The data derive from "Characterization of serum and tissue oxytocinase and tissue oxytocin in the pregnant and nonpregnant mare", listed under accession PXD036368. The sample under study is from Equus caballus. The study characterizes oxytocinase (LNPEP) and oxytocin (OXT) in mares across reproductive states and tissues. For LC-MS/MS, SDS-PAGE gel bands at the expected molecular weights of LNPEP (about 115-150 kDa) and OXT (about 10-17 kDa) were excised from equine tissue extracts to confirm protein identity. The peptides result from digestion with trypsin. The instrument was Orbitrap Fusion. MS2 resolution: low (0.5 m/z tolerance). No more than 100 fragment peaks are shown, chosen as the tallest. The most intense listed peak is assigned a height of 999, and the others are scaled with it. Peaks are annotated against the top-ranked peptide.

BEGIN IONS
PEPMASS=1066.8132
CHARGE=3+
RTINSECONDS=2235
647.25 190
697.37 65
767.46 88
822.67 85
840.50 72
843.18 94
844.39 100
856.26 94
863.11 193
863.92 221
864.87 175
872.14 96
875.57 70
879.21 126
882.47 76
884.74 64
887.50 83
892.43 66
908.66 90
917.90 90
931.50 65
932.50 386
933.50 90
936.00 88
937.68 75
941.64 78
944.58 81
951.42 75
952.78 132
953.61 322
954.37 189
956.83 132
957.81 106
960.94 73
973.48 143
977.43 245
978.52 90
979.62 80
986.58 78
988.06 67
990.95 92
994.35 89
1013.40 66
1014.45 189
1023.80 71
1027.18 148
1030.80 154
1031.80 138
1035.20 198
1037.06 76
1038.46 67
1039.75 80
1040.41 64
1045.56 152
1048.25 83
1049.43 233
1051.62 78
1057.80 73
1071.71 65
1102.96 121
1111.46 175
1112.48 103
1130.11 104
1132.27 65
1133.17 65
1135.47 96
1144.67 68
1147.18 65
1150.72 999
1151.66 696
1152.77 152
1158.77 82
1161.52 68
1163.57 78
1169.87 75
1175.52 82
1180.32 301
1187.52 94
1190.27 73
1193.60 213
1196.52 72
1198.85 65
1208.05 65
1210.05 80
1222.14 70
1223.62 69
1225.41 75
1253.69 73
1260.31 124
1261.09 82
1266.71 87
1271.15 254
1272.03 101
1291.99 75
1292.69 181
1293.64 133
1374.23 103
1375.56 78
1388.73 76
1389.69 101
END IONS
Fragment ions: 697.37 -> y13++ | 879.21 -> y16++ | 953.61 -> b15++ | 977.43 -> y9+ | 978.52 -> y9+ isotope | 1111.46 -> b18++ | 1180.32 -> y21++ | 1260.31 -> y22++ | 1292.69 -> y12+ | 1293.64 -> y12+ isotope | 1388.73 -> y24++
Possible identities:
* M[Oxidation]DC[Carbamidomethyl]QEC[Carbamidomethyl]PEGYRVTYTPM[Oxidation]APGSYLISIK | highly likely, 90%
Modifications: oxidation on M1, carbamidomethylation on C3, carbamidomethylation on C6 and oxidation on M17 | Elemental formula: C137H212N34O46S4 | Mass error: -0.0 ppm | Matched intensity: 15% | Cleavages seen: 7 of 26 | From protein: Filamin A (FLNA, F7BH02) | Protein positions: 2474-2500 | Taxon: Equus caballus | Order not fixed by the main ion series: M1-C3, Q4-E5, P7-R11, V12-Y14, P16-A18, P19-K27